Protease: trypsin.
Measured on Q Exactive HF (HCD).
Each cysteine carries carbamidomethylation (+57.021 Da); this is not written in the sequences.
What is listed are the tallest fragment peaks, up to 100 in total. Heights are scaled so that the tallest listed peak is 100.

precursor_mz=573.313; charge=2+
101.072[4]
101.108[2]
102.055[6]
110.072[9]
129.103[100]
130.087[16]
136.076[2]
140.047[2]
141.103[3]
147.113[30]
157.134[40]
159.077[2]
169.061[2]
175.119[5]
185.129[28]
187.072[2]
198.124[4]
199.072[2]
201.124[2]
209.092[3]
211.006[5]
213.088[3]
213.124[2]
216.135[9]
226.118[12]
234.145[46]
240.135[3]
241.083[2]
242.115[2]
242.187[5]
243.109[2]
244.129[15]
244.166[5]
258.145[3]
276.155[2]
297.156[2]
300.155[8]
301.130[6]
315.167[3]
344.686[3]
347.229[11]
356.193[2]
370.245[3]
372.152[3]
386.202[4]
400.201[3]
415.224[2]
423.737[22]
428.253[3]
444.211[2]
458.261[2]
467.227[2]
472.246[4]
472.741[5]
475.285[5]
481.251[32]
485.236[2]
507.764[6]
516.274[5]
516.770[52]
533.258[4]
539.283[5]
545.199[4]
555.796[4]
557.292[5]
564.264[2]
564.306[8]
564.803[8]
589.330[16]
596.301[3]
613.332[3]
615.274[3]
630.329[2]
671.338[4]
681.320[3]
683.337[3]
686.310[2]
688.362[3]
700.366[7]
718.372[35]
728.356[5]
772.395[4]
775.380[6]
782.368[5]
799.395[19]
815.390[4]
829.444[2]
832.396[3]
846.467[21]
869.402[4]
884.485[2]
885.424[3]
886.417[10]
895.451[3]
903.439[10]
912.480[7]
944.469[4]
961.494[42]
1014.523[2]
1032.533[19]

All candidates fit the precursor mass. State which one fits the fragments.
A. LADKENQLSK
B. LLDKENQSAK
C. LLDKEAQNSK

Which one? A, LADKENQLSK. The b and y ions that match come to 20 for A, 3 for B and 5 for C.

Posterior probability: 0.99
Matched peaks: 147.11 [y1 +K] | 234.15 [y2 +S] | 347.23 [y3 +L] | 475.29 [y4 +Q] | 589.33 [y5 +N] | 718.37 [y6 +E] | 846.47 [y7 +K] | 423.74 [y7++] | 961.49 [y8 +D] | 481.25 [y8++] | 1032.53 [y9 +A] | 516.77 [y9++] | 185.13 [b2 +LA] | 300.16 [b3 +D] | 428.25 [b4 +K] | 557.29 [b5 +E] | 671.34 [b6 +N] | 799.40 [b7 +Q] | 400.20 [b7++] | 912.48 [b8 +L] | 129.10 [y1-H2O] | 130.09 [y1-NH3] | 216.14 [y2-H2O] | 458.26 [y4-NH3] | 700.37 [y6-H2O] | 829.44 [y7-NH3] | 415.22 [y7-NH3++] | 944.47 [y8-NH3] | 472.25 [y8-H2O++] | 472.74 [y8-NH3++] | 1014.52 [y9-H2O] | 507.76 [y9-H2O++] | 539.28 [b5-H2O] | 782.37 [b7-NH3] | 895.45 [b8-NH3] | 157.13 [a2] | 884.49 [a8] | 564.31 [precursor-H2O++] | 564.80 [precursor-NH3++] | 159.08 [internal-AD-CO] | 187.07 [internal-AD] | 201.12 [internal-LS] | 240.14 [internal-KE-H2O] | 243.11 [internal-NQ] | 244.13 [internal-DK] | 258.15 [internal-KE] | 315.17 [internal-ADK] | 356.19 [internal-NQL] | 372.15 [internal-ENQ] | 444.21 [internal-ADKE] | 485.24 [internal-ENQL] | 101.07 [imm Q] | 101.11 [imm K] | 102.06 [imm E]